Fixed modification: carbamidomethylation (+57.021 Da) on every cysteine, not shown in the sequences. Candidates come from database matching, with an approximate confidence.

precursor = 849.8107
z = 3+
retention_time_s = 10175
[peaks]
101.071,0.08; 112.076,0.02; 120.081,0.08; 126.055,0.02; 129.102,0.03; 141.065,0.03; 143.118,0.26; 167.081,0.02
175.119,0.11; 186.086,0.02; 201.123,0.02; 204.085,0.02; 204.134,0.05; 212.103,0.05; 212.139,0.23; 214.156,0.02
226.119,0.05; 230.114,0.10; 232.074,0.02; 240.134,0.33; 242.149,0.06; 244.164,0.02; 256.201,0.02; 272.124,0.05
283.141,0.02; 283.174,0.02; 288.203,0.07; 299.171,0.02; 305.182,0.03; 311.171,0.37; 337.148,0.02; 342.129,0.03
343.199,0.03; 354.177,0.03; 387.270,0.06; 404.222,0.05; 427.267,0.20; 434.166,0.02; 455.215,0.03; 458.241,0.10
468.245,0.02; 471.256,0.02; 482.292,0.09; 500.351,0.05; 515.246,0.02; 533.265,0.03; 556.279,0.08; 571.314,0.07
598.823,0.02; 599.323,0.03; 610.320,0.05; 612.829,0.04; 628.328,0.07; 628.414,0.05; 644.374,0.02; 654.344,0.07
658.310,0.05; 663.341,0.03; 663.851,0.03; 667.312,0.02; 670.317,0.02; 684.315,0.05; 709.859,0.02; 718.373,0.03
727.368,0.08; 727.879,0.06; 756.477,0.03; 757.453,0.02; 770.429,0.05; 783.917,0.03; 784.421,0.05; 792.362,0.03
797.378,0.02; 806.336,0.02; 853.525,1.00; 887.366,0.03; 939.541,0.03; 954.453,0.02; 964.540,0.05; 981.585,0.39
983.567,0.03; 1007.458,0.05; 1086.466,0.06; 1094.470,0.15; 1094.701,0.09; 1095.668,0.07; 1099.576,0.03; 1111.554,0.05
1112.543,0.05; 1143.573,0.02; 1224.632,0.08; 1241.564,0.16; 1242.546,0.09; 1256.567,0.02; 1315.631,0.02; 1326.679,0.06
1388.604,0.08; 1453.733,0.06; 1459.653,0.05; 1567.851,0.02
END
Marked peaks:
imm(Q)	101.07
y1	175.12
b3	272.12
y2	288.20
internal PED	342.13
internal ITQ	343.20
internal QPQ	354.18
y3	387.27
y7 2+	427.27
internal PEDI	455.22
internal TQIQ	471.26
y4	500.35
b10 2+	556.28
b11 2+	612.83
y5	628.41
b12-H2O 2+	654.34
b12 2+	663.34
internal PEDITQ	684.32
b13-H2O 2+	718.37
b13 2+	727.37
y6	756.48
b7	770.43
b14 2+	783.92
b14 2+ 13C	784.42
y7	853.53
y8-NH3	964.54
y8	981.59
b10	1111.55
b11	1224.63
b13	1453.73
Likeliest peptide: [Acetyl]-GTAEKLKPEDITQIQPQQLVLR [very likely, 90%]; GTAEKLK[Acetyl]PEDITQIQPQQLVLR [long shot, 5%]; GTAEK[Acetyl]LKPEDITQIQPQQLVLR [long shot, 5%]
Modified residues: acetylation on the N-terminus
Elemental formula: C112H191N31O36
Theoretical neutral mass: 2546.4068 Da
Mass error: +1.4 ppm
Backbone bonds with an ion: 14 of 21
Taxon: Homo sapiens
Measured neutral mass: 2546.410 Da
Order not shown by the fragments: G1-A3, E4-K7, P8-D10

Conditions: Taxonomy: Homo sapiens. Protein digestion was performed with trypsin. Fragmented using HCD.